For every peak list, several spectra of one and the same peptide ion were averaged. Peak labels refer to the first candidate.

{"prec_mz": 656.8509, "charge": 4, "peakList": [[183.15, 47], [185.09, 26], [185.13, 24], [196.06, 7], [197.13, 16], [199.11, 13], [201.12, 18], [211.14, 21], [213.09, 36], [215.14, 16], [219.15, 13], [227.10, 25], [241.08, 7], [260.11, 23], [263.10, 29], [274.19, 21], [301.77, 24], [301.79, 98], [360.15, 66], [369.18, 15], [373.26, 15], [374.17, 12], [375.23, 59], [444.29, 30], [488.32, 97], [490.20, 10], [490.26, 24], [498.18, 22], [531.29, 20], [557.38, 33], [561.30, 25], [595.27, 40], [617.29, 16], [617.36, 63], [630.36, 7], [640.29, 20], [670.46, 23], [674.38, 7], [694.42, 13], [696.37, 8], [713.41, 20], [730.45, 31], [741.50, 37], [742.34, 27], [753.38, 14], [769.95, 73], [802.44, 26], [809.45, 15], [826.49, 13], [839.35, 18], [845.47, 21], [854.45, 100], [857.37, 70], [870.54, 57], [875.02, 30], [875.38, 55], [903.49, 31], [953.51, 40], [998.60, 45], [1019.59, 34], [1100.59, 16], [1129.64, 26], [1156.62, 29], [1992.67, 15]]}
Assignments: 274.19 is y2 +VR | 375.23 is y3 +T | 488.32 is y4 +L | 617.36 is y5 +E | 730.45 is y6 +L | 845.47 is y7 +D | 1156.62 is y10 +PVD | 875.38 is b7 | 490.26 is b12³⁺ | 241.08 is b2-H2O | 369.18 is b3-H2O | 185.09 is b3-H2O²⁺ | 595.27 is b5-H2O | 742.34 is b6-H2O | 857.37 is b7-H2O | 360.15 is internal FDP | 374.17 is internal PEF
Rank 1: EEKPEFDPILLR[Deamidated]PVDDLELTVR
Probability correct: 0.90
PTMs: citrullination on R12; Cleavages seen: 8 of 21; Protein match: DNA-directed RNA polymerase subunit alpha (rpoA, P0A7Z4); Organism: Escherichia coli

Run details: Species sampled: Escherichia coli. How were the ions fragmented? By HCD.